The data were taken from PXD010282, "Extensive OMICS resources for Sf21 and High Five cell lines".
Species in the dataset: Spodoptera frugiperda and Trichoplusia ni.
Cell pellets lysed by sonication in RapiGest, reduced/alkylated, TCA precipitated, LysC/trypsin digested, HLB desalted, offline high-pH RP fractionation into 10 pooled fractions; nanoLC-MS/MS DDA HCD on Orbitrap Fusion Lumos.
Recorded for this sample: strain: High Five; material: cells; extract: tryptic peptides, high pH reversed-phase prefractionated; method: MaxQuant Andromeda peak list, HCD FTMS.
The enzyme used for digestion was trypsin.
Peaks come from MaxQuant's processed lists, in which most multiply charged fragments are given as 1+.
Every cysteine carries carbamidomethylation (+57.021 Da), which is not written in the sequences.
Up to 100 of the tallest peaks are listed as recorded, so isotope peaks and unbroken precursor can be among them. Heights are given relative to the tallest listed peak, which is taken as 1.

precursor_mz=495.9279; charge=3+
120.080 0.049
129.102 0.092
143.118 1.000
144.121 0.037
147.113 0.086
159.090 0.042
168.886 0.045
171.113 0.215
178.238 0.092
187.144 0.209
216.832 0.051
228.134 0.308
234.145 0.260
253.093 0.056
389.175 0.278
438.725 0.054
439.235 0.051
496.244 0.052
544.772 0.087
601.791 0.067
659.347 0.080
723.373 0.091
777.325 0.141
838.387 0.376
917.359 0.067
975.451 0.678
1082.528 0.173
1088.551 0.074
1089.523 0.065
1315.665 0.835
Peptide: AVLNIHN[+0.9840]GEFGVSK
Assignment confidence: 98%
Modified residues: deamidation on N7 | Elemental formula: C66H104N18O21 | Monoisotopic mass: 1484.7623 Da | Precursor error: -0.3 ppm | Share of listed intensity explained: 74% | Backbone bonds with an ion: 8 of 13 | Source protein: Serine/threonine-protein kinase TOR (LOC113507625, A0A7E5X1F0) | Measured neutral mass: 1484.762 Da
Peak labels: 143.118 is a2 | 1315.665 is y12 | 975.451 is y9 | 838.387 is y8 | 228.134 is int. LN | 234.145 is y2 | 171.113 is b2 | 129.102 is y1-H2O | 723.373 is y7 | 544.772 is y10^2+ | 147.113 is y1 | 601.791 is y11^2+ | 253.093 is int. HN[+0.9840] | 120.080 is immonium F | 144.121 is a2 isotope